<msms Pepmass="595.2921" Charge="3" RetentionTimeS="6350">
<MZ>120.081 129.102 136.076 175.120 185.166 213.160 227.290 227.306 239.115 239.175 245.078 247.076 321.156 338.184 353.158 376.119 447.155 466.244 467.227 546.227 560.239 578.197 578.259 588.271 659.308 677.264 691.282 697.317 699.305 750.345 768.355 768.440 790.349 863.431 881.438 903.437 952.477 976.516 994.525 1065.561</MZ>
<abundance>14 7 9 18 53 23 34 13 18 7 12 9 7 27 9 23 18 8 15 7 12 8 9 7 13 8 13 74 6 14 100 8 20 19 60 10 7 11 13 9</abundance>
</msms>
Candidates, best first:
#1 VLMDEMAIIATEEYR | very high, 99%
PTMs: none
Elemental formula: C77H126N18O26S2
Theoretical neutral mass: 1782.8532 Da
Cleavages seen: 10 of 14
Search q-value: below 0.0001
Fragment assignments:
immonium Y	136.076
y1	175.120
a2	185.166
b2	213.160
int. DE	245.078
int. MD	247.076
y2-NH3	321.156
y2	338.184
int. MDE	376.119
int. DEMA	447.155
y3	467.227
y4-H2O	578.259
b5	588.271
y5	697.317
y6-H2O	750.345
y6	768.355
b7	790.349
y7-H2O	863.431
y7	881.438
b8	903.437
y8-H2O	976.516
y8	994.525
y9	1065.561

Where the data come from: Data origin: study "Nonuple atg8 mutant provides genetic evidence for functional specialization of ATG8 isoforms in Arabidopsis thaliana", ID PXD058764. In terms of species, the sample is from Arabidopsis thaliana. Recorded for this sample: strain: Col-0; material: seedlings, 7-day-old; extract: streptavidin pull-down of biotinylated proteins, on-bead trypsin digest. Digest: trypsin. Fragmentation by HCD; spectra measured on Orbitrap Exploris 480.